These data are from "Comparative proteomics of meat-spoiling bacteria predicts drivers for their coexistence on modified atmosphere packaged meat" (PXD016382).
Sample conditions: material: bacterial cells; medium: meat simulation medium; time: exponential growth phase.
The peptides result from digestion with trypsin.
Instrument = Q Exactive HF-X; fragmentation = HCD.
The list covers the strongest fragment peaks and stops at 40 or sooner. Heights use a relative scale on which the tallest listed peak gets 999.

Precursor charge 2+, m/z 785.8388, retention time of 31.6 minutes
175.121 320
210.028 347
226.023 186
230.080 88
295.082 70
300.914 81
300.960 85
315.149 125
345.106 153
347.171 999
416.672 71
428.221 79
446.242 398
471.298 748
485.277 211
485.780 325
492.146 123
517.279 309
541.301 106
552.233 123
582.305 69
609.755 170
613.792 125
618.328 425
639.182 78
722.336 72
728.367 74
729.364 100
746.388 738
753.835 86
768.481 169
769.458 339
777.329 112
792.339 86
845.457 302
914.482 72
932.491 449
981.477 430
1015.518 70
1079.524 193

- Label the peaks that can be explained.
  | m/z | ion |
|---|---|
| 175.12 | y1 +R |
| 347.17 | y3 +GD |
| 446.24 | y4 +V |
| 517.28 | y5 +A |
| 618.33 | y6 +T |
| 746.39 | y7 +Q |
| 845.46 | y8 +V |
| 932.49 | y9 +S |
| 1079.52 | y10 +M[Oxidation] |
| 613.79 | y11(2+) +M[Oxidation] |
| 230.08 | b2 +DN |
| 345.11 | b3 +D |
| 492.15 | b4 +M[Oxidation] |
| 639.18 | b5 +M[Oxidation] |
| 729.36 | y7-NH3 |
| 914.48 | y9-H2O |
| 753.84 | p-CH4SO(2+) |
| 777.33 | p-NH3(2+) |
| 295.08 | internal M[Oxidation]M[Oxidation] |

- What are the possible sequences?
    DNDM[Oxidation]M[Oxidation]SVQTAVGDR	firm, 99%

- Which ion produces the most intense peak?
  That's y3 at m/z 347.171, in other words the last 3 residues (GDR), charge 1+.

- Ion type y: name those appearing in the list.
  y1, y3, y4, y5, y6, y7, y8, y9, y10 and y11.